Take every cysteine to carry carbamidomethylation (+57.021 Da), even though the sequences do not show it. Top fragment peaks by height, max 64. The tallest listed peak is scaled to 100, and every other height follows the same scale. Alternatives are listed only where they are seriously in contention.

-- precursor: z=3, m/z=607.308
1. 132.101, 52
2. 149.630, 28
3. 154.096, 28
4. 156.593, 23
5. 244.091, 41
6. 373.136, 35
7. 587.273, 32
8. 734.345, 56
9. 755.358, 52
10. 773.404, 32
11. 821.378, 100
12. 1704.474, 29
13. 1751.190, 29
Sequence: DRDVTFSPATIENELI
Estimated probability: 90%
PTMs: none | Molecular formula: C79H126N20O29 | Theoretical neutral mass: 1818.9000 Da | Intensity explained: 59% | Bond coverage: 4 of 15 | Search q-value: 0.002 | Source protein: Mesencephalic astrocyte-derived neurotrophic factor (MANF, P55145) | Protein's organism: Homo sapiens | Peptide ends: one end was not made by the enzyme
Fragment ions: y1 132.101; internal EN 244.091; internal ENE 373.136; b5 587.273; b6 734.345; b7 821.378

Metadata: The sample under study is from Homo sapiens. The sample: material: L-PRF conditioned medium; extract: conditioned medium, 3 kDa ultrafiltration. enzyme=trypsin. MS instrument: LTQ Orbitrap Elite | fragmentation: HCD.